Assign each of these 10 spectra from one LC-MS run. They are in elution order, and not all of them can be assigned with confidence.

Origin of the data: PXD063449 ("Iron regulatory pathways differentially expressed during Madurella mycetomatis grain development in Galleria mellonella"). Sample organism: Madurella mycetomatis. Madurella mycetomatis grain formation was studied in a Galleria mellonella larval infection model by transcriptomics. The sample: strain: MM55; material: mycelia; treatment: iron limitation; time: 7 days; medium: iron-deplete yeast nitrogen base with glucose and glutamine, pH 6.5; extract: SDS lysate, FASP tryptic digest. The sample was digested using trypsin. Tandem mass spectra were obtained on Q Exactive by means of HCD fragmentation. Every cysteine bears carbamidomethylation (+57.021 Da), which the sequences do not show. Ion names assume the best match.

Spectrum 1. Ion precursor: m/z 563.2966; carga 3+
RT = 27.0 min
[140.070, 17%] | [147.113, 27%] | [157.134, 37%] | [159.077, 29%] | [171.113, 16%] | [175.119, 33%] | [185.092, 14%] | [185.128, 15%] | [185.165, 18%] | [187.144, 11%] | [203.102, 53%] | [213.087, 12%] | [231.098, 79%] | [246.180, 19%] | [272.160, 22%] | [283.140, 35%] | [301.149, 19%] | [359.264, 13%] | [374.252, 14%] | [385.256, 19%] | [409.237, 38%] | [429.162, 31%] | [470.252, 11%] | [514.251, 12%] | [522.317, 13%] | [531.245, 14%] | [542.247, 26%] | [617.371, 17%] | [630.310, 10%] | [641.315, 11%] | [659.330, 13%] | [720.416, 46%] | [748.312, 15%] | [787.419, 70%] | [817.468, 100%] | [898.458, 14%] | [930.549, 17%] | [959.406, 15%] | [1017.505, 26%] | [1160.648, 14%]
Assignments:
147.113 → y1
246.180 → y2
359.264 → y3
787.419 → y7
1017.505 → y9
659.330 → y12^2
159.077 → b2
272.160 → b3
898.458 → y8-18
301.149 → internal N[Deamidated]GK
429.162 → internal PSED
542.247 → internal PSEDL
641.315 → internal PSEDLV
Proposed peptides: {"SAIVN[Deamidated]GKTEPSEDLVK": 0.80}

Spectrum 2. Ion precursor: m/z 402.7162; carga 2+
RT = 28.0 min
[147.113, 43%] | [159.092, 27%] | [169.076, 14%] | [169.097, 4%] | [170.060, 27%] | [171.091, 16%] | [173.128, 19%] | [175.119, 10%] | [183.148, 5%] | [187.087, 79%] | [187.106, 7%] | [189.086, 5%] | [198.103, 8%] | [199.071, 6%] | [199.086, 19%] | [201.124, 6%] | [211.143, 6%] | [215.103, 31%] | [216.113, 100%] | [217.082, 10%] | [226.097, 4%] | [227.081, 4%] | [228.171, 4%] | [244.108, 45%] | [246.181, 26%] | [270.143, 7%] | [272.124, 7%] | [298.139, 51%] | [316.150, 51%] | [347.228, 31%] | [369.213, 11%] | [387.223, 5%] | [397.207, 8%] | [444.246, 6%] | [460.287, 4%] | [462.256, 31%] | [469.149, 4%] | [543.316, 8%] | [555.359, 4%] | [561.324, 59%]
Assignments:
147.113 → y1
246.181 → y2
347.228 → y3
462.256 → y4
561.324 → y5
244.108 → b2
228.171 → y2-18
444.246 → y4-18
543.316 → y5-18
226.097 → b2-18
216.113 → a2
173.128 → internal TV-28
187.106 → internal VD-28
189.086 → internal DT-28
199.071 → internal DT-18
201.124 → internal TV
215.103 → internal VD
217.082 → internal DT
298.139 → internal VDT-18
316.150 → internal VDT
159.092 → imm(W)
Proposed peptides: {"GWVDTVK": 0.99}
Modified residues: none | Molecular formula: C37H57N9O11

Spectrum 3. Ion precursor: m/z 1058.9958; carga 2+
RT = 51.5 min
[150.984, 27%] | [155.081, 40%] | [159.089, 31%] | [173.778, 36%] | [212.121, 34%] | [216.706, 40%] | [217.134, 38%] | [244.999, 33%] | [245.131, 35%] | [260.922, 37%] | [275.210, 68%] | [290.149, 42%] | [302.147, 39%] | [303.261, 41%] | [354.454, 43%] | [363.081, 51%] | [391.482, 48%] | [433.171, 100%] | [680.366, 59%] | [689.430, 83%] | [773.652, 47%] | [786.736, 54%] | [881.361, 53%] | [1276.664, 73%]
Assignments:
275.210 → y2
689.430 → y6
1276.664 → y11
245.131 → b2
302.147 → b3
217.134 → a2
Proposed peptides: {"FPGYDMETEELDAETLKK isolated at M+1": 0.85}
Modified residues: none | Molecular formula: C93H142N20O34S

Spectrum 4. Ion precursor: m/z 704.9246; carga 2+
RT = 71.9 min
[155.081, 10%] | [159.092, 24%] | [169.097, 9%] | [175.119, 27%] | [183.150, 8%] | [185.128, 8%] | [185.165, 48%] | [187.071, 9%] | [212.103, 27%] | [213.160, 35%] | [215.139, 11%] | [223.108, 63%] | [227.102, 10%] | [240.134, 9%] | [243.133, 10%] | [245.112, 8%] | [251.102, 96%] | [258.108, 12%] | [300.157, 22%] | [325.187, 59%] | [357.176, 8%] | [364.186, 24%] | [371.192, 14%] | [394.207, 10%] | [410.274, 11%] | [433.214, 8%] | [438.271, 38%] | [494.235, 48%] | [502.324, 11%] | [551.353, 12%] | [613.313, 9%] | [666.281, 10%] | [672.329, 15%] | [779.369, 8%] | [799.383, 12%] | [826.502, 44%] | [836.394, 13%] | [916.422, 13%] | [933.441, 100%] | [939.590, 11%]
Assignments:
502.324 → y4
826.502 → y7
939.590 → y8
213.160 → b2
185.165 → a2
Proposed peptides: {"VLADALPNLLIEK": 0.65}

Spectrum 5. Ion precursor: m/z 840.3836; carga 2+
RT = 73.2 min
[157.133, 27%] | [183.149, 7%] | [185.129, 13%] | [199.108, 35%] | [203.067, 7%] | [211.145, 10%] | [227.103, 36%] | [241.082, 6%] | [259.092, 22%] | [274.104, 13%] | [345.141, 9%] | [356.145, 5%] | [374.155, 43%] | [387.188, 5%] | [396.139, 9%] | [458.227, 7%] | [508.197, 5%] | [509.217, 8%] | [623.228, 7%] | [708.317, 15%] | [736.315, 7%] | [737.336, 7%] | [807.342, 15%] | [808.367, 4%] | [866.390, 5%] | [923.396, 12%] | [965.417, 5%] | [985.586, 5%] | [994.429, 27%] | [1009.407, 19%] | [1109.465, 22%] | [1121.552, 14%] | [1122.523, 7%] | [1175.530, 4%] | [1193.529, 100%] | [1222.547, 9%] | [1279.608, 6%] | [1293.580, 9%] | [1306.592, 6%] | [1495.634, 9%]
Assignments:
374.155 → y3
866.390 → y7
923.396 → y8
994.429 → y9
1109.465 → y10
1222.547 → y11
1293.580 → y12
1495.634 → y14
185.129 → b2
387.188 → b4
458.227 → b5
965.417 → b10
1193.529 → b12
1306.592 → b13
259.092 → y2-18
356.145 → y3-18
1175.530 → b12-18
157.133 → a2
183.149 → internal IP-28
199.108 → internal PE-28
203.067 → internal SD
211.145 → internal IP
227.103 → internal PE
274.104 → internal SDA
Proposed peptides: {"AISDAIDAGEIDIPEE and a sodium ion in place of a proton (+21.982 Da), position not fixed by the fragments": 0.90}

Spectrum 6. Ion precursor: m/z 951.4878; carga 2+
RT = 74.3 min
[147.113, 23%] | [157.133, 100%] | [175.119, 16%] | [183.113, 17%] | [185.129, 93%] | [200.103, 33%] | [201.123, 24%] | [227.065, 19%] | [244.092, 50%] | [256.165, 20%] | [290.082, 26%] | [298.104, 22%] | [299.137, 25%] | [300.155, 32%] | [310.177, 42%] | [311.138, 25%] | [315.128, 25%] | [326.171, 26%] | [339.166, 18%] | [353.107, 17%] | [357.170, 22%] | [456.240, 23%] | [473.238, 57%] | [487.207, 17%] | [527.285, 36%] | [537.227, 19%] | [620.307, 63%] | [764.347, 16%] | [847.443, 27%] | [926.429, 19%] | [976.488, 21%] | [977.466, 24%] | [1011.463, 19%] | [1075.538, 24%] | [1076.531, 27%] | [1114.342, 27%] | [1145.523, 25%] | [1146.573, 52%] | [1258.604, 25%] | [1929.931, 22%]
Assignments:
147.113 → y1
310.177 → y2
473.238 → y3
620.307 → y4
847.443 → y6
976.488 → y7
1075.538 → y8
1146.573 → y9
185.129 → b2
256.165 → b3
157.133 → a2
183.113 → internal SI-18
200.103 → internal AQ
201.123 → internal SI
244.092 → internal QD
300.155 → internal AVE
311.138 → internal FY
315.128 → internal AQD
Proposed peptides: {"ALAQDGSIAVENLFYYK": 0.99}
Modified residues: none | Molecular formula: C88H132N20O27

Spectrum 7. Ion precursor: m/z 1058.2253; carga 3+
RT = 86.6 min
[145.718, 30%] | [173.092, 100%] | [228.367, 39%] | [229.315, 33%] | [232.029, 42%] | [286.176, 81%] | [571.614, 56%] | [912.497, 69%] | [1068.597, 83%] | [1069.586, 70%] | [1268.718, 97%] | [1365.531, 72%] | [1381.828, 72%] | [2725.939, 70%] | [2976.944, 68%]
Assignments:
912.497 → y8
1068.597 → y10
1268.718 → y12
173.092 → b2
286.176 → b3
Proposed peptides: {"TALITGSSSGLGQAASEQMLSLGVSHLIMGVR isolated at M+1": 0.60}

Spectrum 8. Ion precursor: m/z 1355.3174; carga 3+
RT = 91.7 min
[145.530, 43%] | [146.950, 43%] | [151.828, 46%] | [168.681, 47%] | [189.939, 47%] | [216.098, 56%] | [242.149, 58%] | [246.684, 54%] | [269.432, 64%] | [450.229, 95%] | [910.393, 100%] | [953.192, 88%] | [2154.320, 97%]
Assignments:
450.229 → y4
910.393 → y9
216.098 → b2
242.149 → internal GLA
Proposed peptides: {"SQAEEVLQNQWTSQRPDWLLMGLAEQIGNSSDSSTR isolated at M+2": 0.60}

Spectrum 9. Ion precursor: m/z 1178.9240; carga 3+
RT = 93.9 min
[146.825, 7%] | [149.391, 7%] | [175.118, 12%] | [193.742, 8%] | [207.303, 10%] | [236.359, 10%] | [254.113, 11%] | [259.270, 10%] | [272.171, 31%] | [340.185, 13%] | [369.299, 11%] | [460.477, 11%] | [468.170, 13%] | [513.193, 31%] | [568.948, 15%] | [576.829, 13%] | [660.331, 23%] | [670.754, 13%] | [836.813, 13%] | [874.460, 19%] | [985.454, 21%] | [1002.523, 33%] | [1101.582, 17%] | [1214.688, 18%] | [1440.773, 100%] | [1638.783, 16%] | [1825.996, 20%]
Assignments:
175.118 → y1
272.171 → y2
660.331 → y6
874.460 → y8
1002.523 → y9
1101.582 → y10
1214.688 → y11
1440.773 → y13
985.454 → b9
340.185 → internal IPE
513.193 → internal PDDAN
Proposed peptides: {"INPDSESIELVPDDANPSSIPELVQTISATEPR isolated at M+1": 0.90}
Modified residues: none | Molecular formula: C151H245N39O58

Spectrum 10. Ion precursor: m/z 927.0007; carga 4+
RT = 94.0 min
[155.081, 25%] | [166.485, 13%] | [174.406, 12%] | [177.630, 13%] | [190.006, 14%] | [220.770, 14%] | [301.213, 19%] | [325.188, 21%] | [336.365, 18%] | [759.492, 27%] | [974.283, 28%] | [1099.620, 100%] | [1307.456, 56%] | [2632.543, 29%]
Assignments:
759.492 → y6
1099.620 → y10
325.188 → internal VPGA
Proposed peptides: {"GNITAVPLPPATADCIISNCVINLVPGADKPLVFR isolated at M+2": 0.60}